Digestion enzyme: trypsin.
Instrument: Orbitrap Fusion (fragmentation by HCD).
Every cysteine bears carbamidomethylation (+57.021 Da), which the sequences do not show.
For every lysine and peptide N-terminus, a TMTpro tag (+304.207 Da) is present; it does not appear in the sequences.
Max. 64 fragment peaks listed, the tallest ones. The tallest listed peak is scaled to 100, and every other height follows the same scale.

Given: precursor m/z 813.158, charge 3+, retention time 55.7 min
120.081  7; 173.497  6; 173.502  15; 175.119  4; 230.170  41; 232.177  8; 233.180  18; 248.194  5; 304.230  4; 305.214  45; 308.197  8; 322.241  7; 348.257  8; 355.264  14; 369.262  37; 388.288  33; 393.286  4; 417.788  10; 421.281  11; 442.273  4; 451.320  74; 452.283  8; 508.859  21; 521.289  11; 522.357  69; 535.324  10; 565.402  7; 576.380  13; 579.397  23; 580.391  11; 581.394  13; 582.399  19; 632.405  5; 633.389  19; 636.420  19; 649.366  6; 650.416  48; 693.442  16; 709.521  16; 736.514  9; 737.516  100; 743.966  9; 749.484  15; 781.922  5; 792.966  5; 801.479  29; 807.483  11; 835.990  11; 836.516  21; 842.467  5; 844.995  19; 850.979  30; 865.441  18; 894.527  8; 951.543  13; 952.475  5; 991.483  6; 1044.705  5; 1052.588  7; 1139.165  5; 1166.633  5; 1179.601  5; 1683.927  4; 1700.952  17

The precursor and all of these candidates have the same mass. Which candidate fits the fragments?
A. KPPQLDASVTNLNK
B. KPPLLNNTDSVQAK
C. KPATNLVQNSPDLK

The answer is B.

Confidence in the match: confident
Annotation:
mz,ion
451.320,y1
522.357,y2
650.416,y3
749.484,y4
836.516,y5
951.543,y6
1052.588,y7
1166.633,y8
1700.952,y13
850.979,y13(2+)
737.516,b1
369.262,b1(2+)
417.788,b2(2+)
1044.705,b4
579.397,b5(2+)
636.420,b6(2+)
693.442,b7(2+)
743.966,b8(2+)
801.479,b9(2+)
844.995,b10(2+)
894.527,b11(2+)
632.405,y3-H2O
633.389,y3-NH3
1683.927,y13-NH3
842.467,y13-NH3(2+)
792.966,b9-NH3(2+)
835.990,b10-H2O(2+)
709.521,a1
807.483,precursor-NH3(3+)
308.197,internal PPL
421.281,internal PPLL
535.324,internal PPLLN
649.366,internal PPLLNN
305.214,tag ion